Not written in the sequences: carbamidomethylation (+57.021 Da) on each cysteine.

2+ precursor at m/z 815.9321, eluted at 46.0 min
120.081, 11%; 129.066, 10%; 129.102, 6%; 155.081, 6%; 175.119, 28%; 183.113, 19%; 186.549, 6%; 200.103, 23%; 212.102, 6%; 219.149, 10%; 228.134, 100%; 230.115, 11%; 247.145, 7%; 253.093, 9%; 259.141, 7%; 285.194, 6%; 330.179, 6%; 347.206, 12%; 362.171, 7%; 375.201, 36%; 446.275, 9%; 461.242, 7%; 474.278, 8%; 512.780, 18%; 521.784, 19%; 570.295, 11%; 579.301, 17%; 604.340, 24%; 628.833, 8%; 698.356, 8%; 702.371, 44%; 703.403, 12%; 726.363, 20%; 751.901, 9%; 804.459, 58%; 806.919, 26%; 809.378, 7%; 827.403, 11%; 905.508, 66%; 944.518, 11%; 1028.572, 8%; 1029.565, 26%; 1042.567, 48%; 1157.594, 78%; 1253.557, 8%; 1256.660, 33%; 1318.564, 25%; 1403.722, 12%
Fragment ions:
- 120.081: imm(F)
- 129.066: b2+
- 175.119: y1+
- 212.102: SAA-H2O internal
- 219.149: VF-CO internal
- 228.134: b3+
- 230.115: SAA internal
- 247.145: VF internal
- 253.093: DH internal
- 259.141: y2-NH3+
- 347.206: a4+
- 362.171: FVD internal
- 375.201: b4+
- 446.275: y4+
- 461.242: VFVD internal
- 474.278: b5+
- 512.780: y10-H2O++
- 521.784: y10++
- 570.295: y11-H2O++
- 579.301: y11++
- 604.340: y6+
- 628.833: y12++
- 702.371: y13++
- 703.403: y7+
- 726.363: b7+
- 751.901: y14++
- 804.459: y8+
- 806.919: precursor-H2O++
- 827.403: b8+
- 905.508: y9+
- 1042.567: y10+
- 1157.594: y11+
- 1256.660: y12+
- 1403.722: y13+
ID: GAVFVDHTTVSAAVTR
How sure: secure, 98%
Molecular formula: C71H115N21O23
Theoretical neutral mass: 1629.8475 Da
Explained intensity: 83%
Backbone bonds with an ion: 11 of 15
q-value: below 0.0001
Protein match: 3-hydroxyisobutyrate dehydrogenase (Pden_4003, A1B975)
Location: 89-104
Organism: Paracoccus denitrificans
Stretches of unproven order: G1-A2, S11-A12, A13-T15

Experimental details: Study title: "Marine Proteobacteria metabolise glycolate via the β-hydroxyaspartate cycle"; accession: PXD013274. Taxon: Paracoccus denitrificans PD1222. Mid-exponential cells in minimal medium with succinate or glycolate; SDS lysis with heat and sonication, TCEP reduction, iodoacetamide alkylation, SP3 cleanup, trypsin digestion, C18 desalting; LC-MS/MS on Q Exactive. Sample conditions: strain: PD1222; material: cells; time: mid-exponential phase; extract: SDS lysate, tryptic peptides (SP3). The protein sample was treated with trypsin for digestion. What were the spectra measured on? Q Exactive.